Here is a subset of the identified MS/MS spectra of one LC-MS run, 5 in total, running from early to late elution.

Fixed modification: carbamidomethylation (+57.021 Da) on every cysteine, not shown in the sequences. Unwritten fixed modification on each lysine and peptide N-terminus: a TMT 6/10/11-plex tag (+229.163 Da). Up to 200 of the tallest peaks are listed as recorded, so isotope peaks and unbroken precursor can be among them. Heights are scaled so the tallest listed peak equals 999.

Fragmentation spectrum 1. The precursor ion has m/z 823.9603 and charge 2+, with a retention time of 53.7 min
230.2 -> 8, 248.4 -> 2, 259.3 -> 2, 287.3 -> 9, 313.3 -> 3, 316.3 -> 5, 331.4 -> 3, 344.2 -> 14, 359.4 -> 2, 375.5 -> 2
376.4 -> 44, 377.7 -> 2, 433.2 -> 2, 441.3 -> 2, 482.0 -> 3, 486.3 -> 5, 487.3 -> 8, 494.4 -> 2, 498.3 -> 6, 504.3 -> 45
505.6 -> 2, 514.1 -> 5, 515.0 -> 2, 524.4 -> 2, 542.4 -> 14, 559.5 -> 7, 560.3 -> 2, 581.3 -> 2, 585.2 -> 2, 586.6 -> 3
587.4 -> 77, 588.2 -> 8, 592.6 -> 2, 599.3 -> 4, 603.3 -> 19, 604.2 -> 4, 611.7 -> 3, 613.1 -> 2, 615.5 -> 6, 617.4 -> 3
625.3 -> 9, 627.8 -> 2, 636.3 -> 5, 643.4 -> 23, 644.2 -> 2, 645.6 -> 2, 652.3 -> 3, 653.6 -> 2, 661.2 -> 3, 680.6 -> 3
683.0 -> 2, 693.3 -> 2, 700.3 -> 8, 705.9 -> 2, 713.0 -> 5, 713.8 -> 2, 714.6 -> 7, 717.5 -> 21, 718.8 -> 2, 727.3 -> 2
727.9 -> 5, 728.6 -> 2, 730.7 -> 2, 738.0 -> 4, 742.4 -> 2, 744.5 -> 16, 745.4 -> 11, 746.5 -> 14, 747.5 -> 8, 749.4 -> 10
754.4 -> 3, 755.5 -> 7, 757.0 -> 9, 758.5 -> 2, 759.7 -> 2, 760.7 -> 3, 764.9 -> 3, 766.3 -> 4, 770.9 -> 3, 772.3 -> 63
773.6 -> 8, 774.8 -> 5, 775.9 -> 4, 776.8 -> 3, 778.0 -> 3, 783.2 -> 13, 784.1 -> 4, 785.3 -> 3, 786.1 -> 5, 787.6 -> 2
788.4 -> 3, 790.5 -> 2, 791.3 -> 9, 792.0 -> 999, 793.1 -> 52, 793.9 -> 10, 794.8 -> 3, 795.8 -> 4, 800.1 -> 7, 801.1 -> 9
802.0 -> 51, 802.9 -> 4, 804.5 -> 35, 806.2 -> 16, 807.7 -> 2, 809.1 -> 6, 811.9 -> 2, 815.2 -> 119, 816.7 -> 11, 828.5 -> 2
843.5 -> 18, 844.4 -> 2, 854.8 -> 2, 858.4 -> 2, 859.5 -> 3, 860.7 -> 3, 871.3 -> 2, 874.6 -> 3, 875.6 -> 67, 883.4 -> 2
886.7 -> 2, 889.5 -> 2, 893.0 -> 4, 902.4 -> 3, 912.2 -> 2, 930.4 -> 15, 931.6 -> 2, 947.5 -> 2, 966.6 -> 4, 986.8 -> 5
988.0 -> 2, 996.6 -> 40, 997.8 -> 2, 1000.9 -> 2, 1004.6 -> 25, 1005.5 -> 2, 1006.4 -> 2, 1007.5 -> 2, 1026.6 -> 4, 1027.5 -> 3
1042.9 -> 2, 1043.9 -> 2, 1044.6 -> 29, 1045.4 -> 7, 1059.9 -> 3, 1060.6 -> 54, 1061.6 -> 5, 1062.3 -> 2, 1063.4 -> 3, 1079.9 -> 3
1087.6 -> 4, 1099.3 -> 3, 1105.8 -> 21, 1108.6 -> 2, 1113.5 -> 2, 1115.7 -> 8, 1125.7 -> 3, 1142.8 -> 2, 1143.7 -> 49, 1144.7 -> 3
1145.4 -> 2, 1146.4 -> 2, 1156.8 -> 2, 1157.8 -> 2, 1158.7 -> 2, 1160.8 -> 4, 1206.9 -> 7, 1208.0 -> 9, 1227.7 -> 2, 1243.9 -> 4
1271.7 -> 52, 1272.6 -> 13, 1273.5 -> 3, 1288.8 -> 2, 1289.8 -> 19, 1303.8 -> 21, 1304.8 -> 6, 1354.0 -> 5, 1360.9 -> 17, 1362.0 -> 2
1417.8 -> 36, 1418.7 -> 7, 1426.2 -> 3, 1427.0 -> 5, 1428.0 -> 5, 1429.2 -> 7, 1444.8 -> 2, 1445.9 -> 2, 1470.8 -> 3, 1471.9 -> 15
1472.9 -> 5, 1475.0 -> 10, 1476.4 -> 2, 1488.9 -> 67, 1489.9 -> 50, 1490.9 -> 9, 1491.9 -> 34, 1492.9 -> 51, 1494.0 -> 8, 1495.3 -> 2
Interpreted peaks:
  376.4 y(1)
  504.3 y(2)
  643.4 b(5)
  644.2 b(5) iso1
  717.5 y(4)
  772.3 b(6)
  804.5 y(5)
  815.2 parent-H2O^2
  875.6 y(6)
  1004.6 y(7)
  1005.5 y(7) iso1
  1044.6 b(9)
  1105.8 y(8)
  1143.7 b(10)
  1144.7 b(10) iso1
  1271.7 b(11)
  1272.6 b(11) iso1
  1303.8 y(10)
  1304.8 y(10) iso1
Interpretation: GGPTTEASNVQK
How sure: secure, 99%
Lower-ranked matches: nothing close
Theoretical neutral mass: 1645.9041 Da; Matched intensity: 22%

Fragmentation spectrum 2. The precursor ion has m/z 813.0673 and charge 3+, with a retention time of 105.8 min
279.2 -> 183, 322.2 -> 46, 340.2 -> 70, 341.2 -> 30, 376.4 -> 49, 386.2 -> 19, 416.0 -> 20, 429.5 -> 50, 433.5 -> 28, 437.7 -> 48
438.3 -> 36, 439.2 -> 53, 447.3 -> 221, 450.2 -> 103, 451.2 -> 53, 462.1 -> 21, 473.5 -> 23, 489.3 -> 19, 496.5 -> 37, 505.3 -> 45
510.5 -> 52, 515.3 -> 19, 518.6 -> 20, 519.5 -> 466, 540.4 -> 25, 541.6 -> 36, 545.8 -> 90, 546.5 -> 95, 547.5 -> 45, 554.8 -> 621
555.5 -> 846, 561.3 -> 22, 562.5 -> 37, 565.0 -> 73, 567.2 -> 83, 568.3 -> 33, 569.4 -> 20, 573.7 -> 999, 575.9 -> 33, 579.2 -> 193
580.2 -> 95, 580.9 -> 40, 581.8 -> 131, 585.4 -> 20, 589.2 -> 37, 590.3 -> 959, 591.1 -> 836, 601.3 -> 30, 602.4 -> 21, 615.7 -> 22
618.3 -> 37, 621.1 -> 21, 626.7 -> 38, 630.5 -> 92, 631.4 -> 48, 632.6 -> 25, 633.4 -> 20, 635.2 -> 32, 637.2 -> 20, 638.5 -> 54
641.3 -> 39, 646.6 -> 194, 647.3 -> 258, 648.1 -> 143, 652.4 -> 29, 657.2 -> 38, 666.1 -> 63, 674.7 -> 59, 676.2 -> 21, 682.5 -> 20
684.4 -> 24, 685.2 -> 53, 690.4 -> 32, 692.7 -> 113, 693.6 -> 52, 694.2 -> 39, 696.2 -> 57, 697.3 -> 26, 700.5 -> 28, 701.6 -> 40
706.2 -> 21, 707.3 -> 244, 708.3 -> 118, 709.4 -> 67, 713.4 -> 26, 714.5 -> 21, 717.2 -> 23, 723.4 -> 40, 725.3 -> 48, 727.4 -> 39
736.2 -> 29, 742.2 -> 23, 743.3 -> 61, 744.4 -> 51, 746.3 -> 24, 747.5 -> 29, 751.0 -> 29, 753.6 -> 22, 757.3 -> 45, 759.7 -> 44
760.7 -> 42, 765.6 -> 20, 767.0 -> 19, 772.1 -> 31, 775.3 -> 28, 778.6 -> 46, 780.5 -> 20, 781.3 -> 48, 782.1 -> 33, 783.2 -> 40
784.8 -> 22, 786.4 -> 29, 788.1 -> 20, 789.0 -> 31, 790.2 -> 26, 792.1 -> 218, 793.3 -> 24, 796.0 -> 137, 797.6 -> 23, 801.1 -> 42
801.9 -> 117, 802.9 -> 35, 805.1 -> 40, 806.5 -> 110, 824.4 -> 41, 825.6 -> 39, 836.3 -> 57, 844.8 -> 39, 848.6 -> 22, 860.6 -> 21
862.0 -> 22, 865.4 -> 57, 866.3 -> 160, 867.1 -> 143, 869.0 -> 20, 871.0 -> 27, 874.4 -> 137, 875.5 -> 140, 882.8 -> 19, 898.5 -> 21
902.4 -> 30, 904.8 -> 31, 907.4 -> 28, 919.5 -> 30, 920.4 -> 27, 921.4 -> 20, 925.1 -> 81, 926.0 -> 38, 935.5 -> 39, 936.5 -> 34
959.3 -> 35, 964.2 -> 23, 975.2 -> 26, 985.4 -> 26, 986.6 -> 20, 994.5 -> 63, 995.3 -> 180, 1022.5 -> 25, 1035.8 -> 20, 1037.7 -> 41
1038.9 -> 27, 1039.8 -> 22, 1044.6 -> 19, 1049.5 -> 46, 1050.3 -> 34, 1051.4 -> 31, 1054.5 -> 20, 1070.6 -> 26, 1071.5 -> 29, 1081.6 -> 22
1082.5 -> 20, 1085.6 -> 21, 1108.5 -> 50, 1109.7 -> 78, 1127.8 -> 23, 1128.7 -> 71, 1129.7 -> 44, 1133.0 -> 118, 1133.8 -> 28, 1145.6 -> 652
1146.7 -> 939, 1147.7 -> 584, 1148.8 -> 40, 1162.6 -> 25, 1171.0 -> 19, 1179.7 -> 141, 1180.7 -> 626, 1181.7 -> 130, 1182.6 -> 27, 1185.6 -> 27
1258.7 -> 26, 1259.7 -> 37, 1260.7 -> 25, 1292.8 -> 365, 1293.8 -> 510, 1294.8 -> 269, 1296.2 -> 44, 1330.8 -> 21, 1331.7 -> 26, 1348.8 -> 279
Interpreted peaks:
  322.2 y(2)
  450.2 y(3)
  519.5 b(7)^2
  554.8 b(8)^2
  573.7 y(9)^2
  579.2 y(4)
  580.2 y(4) iso1
  590.3 b(9)^2
  647.3 b(10)^2
  707.3 y(5)
  708.3 y(5) iso1
  806.5 y(6)
  866.3 b(14)^2
  874.4 b(6)
  919.5 y(7)
  1108.5 b(8)
  1145.6 y(9)
  1179.7 b(9)
  1258.7 y(10)
  1292.8 b(10)
Interpretation: EASNNEYAALPEIVQEQM[+15.9949]R
How sure: secure, 99%
Lower-ranked matches: nothing close
Theoretical neutral mass: 2436.1794 Da; Matched intensity: 31%

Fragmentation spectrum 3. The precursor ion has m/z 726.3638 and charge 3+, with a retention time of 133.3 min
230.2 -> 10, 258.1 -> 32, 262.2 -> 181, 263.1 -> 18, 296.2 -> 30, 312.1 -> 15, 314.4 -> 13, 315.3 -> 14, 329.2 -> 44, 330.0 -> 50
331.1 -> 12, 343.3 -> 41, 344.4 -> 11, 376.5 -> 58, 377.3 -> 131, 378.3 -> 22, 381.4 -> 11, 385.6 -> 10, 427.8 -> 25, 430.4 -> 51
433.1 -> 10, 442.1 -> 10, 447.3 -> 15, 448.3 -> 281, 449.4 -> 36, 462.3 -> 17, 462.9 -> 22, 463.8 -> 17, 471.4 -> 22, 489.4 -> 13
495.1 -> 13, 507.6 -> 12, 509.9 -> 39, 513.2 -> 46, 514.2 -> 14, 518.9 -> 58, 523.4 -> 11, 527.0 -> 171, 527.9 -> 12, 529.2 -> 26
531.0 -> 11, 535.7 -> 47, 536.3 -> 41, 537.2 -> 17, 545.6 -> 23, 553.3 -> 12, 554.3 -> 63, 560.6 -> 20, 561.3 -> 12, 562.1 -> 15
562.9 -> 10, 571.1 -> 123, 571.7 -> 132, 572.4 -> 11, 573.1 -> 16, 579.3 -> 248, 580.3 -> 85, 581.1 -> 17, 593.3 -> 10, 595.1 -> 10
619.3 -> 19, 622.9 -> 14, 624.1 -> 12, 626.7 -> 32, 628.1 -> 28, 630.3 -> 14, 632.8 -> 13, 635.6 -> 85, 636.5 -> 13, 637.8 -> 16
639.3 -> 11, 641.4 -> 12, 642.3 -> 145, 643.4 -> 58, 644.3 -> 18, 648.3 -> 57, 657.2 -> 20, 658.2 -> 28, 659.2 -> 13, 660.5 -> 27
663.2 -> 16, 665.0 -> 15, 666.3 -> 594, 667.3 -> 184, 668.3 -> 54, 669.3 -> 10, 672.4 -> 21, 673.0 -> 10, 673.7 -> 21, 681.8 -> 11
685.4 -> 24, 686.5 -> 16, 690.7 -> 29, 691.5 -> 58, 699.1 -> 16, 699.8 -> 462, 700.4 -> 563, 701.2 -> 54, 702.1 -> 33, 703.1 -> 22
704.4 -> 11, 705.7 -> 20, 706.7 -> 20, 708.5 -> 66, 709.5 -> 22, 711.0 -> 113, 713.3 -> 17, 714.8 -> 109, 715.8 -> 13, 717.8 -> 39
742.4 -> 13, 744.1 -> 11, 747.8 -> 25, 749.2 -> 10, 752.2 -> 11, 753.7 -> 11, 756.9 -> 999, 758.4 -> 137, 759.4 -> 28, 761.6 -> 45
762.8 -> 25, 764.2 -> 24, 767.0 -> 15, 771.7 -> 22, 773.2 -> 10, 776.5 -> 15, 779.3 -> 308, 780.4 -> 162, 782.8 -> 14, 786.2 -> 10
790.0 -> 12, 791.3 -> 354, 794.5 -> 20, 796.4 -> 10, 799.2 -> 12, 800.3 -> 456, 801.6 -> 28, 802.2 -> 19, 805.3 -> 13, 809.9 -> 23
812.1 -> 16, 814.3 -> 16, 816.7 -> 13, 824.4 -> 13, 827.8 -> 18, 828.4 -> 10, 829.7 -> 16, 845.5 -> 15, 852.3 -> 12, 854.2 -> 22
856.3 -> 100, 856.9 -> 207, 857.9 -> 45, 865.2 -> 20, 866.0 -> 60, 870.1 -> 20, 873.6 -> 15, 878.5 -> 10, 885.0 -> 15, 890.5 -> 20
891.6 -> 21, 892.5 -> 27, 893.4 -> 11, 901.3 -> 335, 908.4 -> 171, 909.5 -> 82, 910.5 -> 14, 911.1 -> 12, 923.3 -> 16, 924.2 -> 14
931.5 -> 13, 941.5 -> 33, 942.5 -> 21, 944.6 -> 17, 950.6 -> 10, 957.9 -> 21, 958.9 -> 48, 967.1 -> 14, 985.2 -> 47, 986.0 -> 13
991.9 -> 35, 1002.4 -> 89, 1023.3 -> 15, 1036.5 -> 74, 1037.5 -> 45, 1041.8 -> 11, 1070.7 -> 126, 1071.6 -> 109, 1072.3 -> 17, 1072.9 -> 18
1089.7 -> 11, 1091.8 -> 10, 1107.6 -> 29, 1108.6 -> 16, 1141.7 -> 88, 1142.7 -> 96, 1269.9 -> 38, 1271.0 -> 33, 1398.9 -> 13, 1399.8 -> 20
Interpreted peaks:
  262.2 y(2)
  343.3 b(1)
  377.3 y(3)
  378.3 y(3) iso1
  448.3 y(4)
  449.4 y(4) iso1
  518.9 y(9)^2
  554.3 y(10)^2
  571.7 b(8)^2
  579.3 y(5)
  580.3 y(5) iso1
  635.6 b(9)^2
  642.3 b(3)
  643.4 b(3) iso1
  648.3 y(6)-H2O
  666.3 y(6)
  667.3 y(6) iso1
  699.8 b(10)^2
  711.0 y(13)^2
  779.3 y(7)
  780.4 y(7) iso1
  791.3 b(12)-H2O^2
  800.3 b(12)^2
  901.3 b(14)^2
  908.4 y(8)
  909.5 y(8) iso1
  941.5 b(6)
  942.5 b(6) iso1
  1002.4 b(16)^2
  1036.5 y(9)
  1037.5 y(9) iso1
  1070.7 b(7)
  1107.6 y(10)
  1108.6 y(10) iso1
  1141.7 b(8)
  1269.9 b(9)
  1271.0 b(9) iso1
Interpretation: IWLDPSEAQEISMAN[+0.9840]SR
How sure: probable, 95%
Lower-ranked matches: nothing close
Theoretical neutral mass: 2176.0673 Da; Matched intensity: 49%

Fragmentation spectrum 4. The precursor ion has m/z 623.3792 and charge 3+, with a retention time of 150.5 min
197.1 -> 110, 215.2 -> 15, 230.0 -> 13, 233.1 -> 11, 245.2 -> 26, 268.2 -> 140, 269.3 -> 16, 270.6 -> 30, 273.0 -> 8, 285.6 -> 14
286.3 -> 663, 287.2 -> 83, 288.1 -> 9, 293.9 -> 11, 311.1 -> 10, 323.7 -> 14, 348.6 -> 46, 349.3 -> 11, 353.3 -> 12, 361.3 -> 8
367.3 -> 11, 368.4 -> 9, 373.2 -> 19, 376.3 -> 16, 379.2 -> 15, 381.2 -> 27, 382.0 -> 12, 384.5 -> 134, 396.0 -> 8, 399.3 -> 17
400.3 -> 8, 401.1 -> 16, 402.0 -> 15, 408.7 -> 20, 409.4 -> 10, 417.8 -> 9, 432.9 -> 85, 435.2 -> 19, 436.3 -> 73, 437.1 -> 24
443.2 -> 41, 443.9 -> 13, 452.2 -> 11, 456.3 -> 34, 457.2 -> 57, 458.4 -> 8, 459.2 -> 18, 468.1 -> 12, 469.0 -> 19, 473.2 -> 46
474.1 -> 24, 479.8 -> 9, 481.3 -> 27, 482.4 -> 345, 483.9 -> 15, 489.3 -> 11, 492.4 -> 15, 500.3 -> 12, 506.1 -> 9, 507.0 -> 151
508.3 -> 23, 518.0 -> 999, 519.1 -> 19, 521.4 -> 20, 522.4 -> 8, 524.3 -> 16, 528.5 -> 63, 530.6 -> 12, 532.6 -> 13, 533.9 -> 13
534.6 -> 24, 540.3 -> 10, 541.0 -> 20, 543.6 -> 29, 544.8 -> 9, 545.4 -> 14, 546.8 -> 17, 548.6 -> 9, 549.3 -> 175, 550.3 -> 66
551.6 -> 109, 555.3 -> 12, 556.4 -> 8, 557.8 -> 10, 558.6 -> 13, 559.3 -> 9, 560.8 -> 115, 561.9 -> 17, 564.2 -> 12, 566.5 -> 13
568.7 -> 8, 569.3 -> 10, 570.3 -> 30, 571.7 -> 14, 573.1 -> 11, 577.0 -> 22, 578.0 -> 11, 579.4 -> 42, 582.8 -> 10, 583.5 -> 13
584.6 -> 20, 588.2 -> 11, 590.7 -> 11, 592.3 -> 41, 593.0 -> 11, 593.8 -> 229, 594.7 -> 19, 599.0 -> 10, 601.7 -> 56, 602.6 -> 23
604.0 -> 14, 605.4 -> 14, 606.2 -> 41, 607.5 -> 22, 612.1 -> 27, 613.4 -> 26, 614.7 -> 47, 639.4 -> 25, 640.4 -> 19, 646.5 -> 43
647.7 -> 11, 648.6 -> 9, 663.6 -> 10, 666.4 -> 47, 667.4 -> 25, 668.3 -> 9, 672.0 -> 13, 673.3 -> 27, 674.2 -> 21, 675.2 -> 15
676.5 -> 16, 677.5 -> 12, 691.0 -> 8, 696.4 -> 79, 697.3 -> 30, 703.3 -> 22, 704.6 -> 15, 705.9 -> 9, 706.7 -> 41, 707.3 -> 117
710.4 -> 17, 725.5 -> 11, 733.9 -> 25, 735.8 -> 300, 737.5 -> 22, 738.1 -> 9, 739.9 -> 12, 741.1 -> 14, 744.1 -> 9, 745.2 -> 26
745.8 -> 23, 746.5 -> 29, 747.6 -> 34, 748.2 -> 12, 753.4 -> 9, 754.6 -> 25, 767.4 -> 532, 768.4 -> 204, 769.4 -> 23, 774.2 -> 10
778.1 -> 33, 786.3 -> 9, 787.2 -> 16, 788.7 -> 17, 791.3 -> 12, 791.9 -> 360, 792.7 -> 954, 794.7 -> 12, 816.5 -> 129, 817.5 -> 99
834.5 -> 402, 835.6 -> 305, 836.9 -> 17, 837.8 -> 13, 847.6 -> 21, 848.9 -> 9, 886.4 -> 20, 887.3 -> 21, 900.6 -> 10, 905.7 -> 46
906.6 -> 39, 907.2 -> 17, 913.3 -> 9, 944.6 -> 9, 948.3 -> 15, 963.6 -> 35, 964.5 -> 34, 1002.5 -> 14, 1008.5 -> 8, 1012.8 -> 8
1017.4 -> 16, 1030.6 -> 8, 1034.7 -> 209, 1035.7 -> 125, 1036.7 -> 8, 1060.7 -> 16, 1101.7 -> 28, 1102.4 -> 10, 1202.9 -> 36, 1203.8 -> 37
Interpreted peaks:
  268.2 y(3)-H2O
  286.3 y(3)
  384.5 b(7)^2
  432.9 b(8)^2
  443.2 b(3)
  456.3 y(5)
  482.4 b(9)^2
  518.0 b(10)^2
  639.4 b(5)
  666.4 y(7)
  667.4 y(7) iso1
  696.4 b(6)
  697.3 b(6) iso1
  707.3 b(14)^2
  735.8 b(15)^2
  737.5 y(8)
  767.4 b(7)
  768.4 b(7) iso1
  791.9 b(16)^2
  834.5 y(9)
  905.7 y(10)
  963.6 b(9)
  1034.7 b(10)
  1035.7 b(10) iso1
  1101.7 y(12)
  1202.9 b(12)
Interpretation: AAAPVGAPVAPAPIGLPVA
How sure: secure, 99%
Lower-ranked matches: nothing close
Theoretical neutral mass: 1867.1134 Da; Matched intensity: 48%

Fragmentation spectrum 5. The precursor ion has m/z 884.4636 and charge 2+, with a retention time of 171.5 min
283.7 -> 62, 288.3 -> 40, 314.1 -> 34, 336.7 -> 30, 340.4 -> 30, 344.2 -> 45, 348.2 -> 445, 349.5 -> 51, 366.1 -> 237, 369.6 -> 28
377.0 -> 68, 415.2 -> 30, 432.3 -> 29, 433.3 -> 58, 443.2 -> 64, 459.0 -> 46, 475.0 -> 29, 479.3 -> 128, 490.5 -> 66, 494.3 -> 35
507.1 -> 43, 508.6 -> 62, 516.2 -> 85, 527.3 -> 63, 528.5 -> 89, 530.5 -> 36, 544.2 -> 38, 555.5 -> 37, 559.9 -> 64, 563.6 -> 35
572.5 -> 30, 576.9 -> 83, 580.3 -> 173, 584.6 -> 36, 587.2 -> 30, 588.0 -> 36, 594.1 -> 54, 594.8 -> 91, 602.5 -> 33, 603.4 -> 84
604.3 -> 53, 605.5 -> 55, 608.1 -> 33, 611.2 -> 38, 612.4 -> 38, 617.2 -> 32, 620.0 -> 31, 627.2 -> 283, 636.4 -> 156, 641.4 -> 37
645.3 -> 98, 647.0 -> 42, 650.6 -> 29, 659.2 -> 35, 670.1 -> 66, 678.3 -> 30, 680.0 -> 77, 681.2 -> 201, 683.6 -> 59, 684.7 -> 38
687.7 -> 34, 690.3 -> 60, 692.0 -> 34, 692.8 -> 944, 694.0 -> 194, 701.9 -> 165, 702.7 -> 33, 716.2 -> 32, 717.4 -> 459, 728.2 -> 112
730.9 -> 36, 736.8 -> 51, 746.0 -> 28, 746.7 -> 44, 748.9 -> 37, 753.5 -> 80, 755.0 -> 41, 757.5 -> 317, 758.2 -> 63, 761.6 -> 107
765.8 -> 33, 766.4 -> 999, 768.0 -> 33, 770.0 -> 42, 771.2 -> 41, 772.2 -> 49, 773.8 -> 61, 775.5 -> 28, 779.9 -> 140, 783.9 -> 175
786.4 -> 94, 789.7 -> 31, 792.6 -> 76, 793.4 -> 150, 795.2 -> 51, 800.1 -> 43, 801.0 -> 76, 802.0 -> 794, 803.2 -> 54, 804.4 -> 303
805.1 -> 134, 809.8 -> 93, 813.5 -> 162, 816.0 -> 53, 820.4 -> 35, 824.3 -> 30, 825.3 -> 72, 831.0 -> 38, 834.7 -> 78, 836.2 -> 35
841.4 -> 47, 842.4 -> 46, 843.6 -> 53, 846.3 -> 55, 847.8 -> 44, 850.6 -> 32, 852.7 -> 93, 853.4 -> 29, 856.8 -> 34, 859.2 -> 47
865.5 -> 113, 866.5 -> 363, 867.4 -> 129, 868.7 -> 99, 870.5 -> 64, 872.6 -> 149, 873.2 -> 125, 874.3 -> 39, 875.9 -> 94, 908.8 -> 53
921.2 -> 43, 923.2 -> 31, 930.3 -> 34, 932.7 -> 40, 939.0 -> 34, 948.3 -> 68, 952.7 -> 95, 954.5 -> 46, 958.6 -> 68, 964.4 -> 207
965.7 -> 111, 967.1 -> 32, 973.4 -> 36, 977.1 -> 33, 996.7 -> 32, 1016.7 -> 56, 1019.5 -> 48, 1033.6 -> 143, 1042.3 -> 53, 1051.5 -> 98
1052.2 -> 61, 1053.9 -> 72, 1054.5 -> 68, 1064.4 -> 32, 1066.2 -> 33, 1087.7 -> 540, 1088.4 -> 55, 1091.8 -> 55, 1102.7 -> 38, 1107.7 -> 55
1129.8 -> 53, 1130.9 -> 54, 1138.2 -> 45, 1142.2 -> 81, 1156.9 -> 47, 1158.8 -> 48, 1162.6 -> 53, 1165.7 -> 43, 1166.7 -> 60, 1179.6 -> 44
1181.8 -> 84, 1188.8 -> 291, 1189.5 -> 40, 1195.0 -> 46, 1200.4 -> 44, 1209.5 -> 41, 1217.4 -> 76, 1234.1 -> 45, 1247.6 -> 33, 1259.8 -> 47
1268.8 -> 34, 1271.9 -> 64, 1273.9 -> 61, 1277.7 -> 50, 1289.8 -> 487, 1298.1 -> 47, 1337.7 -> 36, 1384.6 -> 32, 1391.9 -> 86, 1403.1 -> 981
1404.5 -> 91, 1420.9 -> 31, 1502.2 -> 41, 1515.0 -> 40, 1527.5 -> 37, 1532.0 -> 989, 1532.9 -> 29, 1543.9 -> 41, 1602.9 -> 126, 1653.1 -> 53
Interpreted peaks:
  348.2 y(3)-H2O
  366.1 y(3)
  479.3 y(4)
  490.5 b(2)
  580.3 y(5)
  603.4 b(3)
  681.2 y(6)
  717.4 b(4)
  786.4 b(5)-H2O
  804.4 b(5)
  964.4 y(8)
  1051.5 y(9)
  1087.7 b(7)
  1188.8 b(8)
  1289.8 b(9)
  1391.9 y(12)
  1532.0 b(11)
  1532.9 b(11) iso1
  1602.9 b(12)
Interpretation: FLLNSPWTTIEAM[+15.9949]
How sure: secure, 99%
Lower-ranked matches: nothing close
Theoretical neutral mass: 1766.9116 Da; Matched intensity: 26%

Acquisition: The sample originates from Paratrimastix pyriformis. The sample: material: cells; tmt channels: differential centrifugation subcellular fractions (LOPIT). The protease used was trypsin. The peptide ions were fragmented by CID; the mass spectrometer was Orbitrap Fusion. Low-resolution MS/MS; allow 0.5 m/z on fragment masses.